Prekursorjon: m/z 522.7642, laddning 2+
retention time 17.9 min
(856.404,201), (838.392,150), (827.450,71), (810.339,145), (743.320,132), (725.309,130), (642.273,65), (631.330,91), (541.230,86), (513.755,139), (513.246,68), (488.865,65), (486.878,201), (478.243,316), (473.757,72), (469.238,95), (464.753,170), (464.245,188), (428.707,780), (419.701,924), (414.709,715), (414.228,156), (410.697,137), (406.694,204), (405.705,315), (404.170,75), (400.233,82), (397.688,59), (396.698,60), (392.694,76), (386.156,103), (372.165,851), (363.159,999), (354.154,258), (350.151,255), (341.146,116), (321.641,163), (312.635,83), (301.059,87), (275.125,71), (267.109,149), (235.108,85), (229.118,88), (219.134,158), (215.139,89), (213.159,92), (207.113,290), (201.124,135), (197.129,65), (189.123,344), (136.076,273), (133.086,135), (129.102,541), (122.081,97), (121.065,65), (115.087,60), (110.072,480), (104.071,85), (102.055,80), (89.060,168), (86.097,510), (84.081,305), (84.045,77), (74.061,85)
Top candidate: HEHHTTIVA
How sure: 99%
Close rivals: none in contention
Modified residues: none | Intensity explained: 55% | Backbone bonds with an ion: 7 of 8 | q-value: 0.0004 | From protein: Dual specificity protein kinase CLK3 (CLK3, P49761) | Organism: Homo sapiens | Precursor neutral mass: 1043.514 Da | Stretches of unproven order: H1-E2
Matched peaks: y2 (189.12), b2 (267.11), b3 (404.17), b4 (541.23), b5 (642.27), b5^2+ (321.64), b6 (743.32), b6^2+ (372.17), b7 (856.40), b7^2+ (428.71), b8^2+ (478.24), b3-18 (386.16), b5-18^2+ (312.64), b6-18 (725.31), b6-18^2+ (363.16), b7-18 (838.39), b7-18^2+ (419.70), b8-18^2+ (469.24), precursor-18^2+ (513.76), internal TI-18 (197.13), internal IV (213.16), internal TI (215.14), internal HH (275.13), immonium T (74.06), immonium E-18 (84.05), immonium L/I (86.10), immonium E (102.06), immonium H (110.07)

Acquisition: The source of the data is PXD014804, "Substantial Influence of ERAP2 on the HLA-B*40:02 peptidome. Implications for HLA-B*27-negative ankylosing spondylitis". The sample derives from Homo sapiens. Recorded for this sample: strain: HMy2.C1R transfected with HLA-B*40:02; material: B lymphoblastoid cells; extract: HLA class I-bound peptides (W6/32 immunoaffinity, acid elution). The peptides went into the measurement without being digested by a protease. Data were collected with HCD fragmentation on Q Exactive.